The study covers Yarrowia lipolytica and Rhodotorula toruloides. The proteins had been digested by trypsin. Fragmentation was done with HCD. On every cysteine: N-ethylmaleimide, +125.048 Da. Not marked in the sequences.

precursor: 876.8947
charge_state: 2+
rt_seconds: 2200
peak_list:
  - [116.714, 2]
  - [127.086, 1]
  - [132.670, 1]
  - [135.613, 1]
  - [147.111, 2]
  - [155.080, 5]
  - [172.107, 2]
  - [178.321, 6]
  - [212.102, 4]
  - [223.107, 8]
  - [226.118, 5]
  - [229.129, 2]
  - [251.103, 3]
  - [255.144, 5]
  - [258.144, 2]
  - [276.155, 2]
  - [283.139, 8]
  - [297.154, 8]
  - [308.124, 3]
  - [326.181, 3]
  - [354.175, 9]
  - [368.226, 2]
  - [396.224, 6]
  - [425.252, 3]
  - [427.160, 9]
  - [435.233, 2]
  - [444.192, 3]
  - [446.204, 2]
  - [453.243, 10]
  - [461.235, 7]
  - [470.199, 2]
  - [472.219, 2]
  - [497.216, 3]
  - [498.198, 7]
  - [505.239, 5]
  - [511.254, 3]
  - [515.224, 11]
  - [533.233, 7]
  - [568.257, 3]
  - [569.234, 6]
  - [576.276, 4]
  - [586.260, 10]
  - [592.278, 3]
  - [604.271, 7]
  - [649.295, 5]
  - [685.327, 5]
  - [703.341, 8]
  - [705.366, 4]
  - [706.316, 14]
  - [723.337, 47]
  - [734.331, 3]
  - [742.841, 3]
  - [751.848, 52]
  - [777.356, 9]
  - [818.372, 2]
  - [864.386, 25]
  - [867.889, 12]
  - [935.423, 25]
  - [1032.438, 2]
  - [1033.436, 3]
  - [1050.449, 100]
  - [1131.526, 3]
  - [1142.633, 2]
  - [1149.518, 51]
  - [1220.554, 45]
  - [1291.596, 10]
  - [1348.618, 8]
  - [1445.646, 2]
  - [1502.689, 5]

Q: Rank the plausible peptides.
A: SYGPGAAVN[Deamidated]ASAGGMGQEK, 99%

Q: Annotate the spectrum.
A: 127.086 int GP-CO, 147.111 y1, 155.080 int GP, 212.102 int GPG, 223.107 a2, 226.118 int PGA, 251.103 b2, 258.144 y2-H2O, 276.155 y2, 283.139 int GPGA, 297.154 int PGAA, 308.124 b3, 396.224 int PGAAV, 444.192 b5-H2O, 461.235 y4, 505.239 a6, 511.254 int PGAAVN[Deamidated], 515.224 b6-H2O, 533.233 b6, 576.276 a7, 586.260 b7-H2O, 592.278 y5, 604.271 b7, 649.295 y6, 685.327 b8-H2O, 703.341 b8, 706.316 y7, 723.337 y16²⁺, 742.841 y17-H2O²⁺, 751.848 y17²⁺, 777.356 y8, 818.372 b9, 864.386 y9, 867.889 parent-H2O²⁺, 935.423 y10, 1032.438 y11-H2O, 1033.436 y11-H2O M+1, 1050.449 y11, 1149.518 y12, 1220.554 y13, 1291.596 y14, 1348.618 y15, 1502.689 y17